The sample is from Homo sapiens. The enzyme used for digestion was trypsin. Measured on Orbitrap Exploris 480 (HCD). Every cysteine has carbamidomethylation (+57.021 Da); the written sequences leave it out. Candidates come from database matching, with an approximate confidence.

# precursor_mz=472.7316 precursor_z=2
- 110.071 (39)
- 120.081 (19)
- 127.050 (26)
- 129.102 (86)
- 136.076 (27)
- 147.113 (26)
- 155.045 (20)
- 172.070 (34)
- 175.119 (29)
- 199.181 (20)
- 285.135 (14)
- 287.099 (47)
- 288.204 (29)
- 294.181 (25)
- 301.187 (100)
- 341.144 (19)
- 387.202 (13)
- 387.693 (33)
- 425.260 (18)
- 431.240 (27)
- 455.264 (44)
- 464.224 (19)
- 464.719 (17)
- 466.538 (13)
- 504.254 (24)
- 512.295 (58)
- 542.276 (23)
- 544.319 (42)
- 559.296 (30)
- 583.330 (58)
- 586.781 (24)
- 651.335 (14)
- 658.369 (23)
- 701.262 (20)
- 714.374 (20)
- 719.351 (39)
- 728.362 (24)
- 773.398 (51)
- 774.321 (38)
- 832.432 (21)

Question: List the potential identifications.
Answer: GNDVQHFK
Estimated confidence: high

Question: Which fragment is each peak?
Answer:
* 147.113 = y(1)
* 294.181 = y(2)
* 431.240 = y(3)
* 559.296 = y(4)
* 658.369 = y(5)
* 773.398 = y(6)
* 387.202 = y(6)++
* 172.070 = b(2)
* 287.099 = b(3)
* 129.102 = y(1)-H2O
* 542.276 = y(4)-NH3
* 155.045 = b(2)-NH3
* 464.224 = p-NH3++
* 110.071 = imm(H)
* 120.081 = imm(F)

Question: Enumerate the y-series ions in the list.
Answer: y1, y2, y3, y4, y5 and y6.

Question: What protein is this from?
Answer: Growth factor receptor-bound protein 2 (GRB2, P62993), residues 102 to 109.

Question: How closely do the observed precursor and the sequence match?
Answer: Since the calculated m/z is 472.7329, the error works out to -2.7 ppm.